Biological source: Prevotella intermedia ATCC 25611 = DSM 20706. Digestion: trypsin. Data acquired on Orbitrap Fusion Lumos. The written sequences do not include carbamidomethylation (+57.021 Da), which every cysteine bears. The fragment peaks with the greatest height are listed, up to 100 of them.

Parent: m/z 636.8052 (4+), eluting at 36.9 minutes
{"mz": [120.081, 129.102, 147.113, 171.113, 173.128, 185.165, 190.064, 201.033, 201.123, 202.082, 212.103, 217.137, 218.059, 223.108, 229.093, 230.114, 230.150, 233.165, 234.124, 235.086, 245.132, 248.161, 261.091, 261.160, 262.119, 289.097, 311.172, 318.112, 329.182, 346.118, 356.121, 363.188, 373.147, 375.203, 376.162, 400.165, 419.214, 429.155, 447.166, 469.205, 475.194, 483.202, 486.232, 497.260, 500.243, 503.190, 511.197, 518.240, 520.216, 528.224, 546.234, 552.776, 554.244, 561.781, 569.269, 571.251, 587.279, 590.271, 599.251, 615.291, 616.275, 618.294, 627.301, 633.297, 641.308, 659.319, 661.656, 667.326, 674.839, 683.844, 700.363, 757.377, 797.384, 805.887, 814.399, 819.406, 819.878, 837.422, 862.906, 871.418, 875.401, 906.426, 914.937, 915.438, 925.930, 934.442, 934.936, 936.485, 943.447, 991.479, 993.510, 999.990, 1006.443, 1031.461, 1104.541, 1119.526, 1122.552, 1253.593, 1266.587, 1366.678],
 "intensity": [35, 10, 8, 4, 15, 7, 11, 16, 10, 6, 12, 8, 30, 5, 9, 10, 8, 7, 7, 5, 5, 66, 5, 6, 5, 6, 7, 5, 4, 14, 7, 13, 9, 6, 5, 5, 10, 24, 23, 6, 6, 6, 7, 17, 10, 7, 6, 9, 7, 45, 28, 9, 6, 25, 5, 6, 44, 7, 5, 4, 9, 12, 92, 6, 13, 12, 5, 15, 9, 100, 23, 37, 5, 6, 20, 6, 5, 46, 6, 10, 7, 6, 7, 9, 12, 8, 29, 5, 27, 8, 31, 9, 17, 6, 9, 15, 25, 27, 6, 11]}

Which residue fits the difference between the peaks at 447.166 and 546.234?
gap=99.068; residue=valine (V); residue mass=99.068

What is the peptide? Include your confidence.
GCQTVIGSNNFLMEGVHISHDTK [very strong]

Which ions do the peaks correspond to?
147.113 y1; 248.161 y2; 363.188 y3; 500.243 y4; 587.279 y5; 700.363 y6; 234.124 y6(3+); 837.422 y7; 419.214 y7(2+); 936.485 y8; 993.510 y9; 497.260 y9(2+); 1122.552 y10; 561.781 y10(2+); 1253.593 y11; 627.301 y11(2+); 1366.678 y12; 683.844 y12(2+); 757.377 y13(2+); 814.399 y14(2+); 871.418 y15(2+); 914.937 y16(2+); 943.447 y17(2+); 999.990 y18(2+); 218.059 b2; 346.118 b3; 447.166 b4; 546.234 b5; 659.319 b6; 1031.461 b10; 129.102 y1-18; 230.150 y2-18; 569.269 y5-18; 819.406 y7-18; 1104.541 y10-18; 552.776 y10-18(2+); 618.294 y11-18(2+); 674.839 y12-18(2+); 805.887 y14-17(2+); 862.906 y15-17(2+); 906.426 y16-17(2+); 934.442 y17-18(2+); 934.936 y17-17(2+); 991.479 y18-17(2+); 429.155 b4-18; 528.224 b5-18; 641.308 b6-18; 190.064 a2; 518.240 a5; 171.113 IG internal; 173.128 TV-28 internal; 201.123 TV internal; 202.082 SN internal; 212.103 QT-18 internal; 217.137 LM-28 internal; 229.093 NN internal; 230.114 QT internal; 233.165 FL-28 internal; 245.132 LM internal; 261.091 ME internal; 261.160 FL internal; 262.119 NF internal; 289.097 CQ internal; 311.172 QTV-18 internal; 318.112 MEG internal; 329.182 QTV internal; 373.147 GSNN internal; 375.203 NFL internal; 376.162 NNF internal; 120.081 F immonium; 915.438 y16(2+) M+1

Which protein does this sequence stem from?
Acyl-ACP--UDP-N-acetylglucosamine O-acyltransferase (CTM50_06060, A0A2D3NB53), residues 102 to 124; the same sequence is also encoded elsewhere (other genes: 9).

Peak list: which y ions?
y1, y2, y3, y4, y5, y6, y7, y8, y9, y10, y11, y12, y13, y14, y15, y16, y17 and y18.

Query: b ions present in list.
b2, b3, b4, b5, b6 and b10.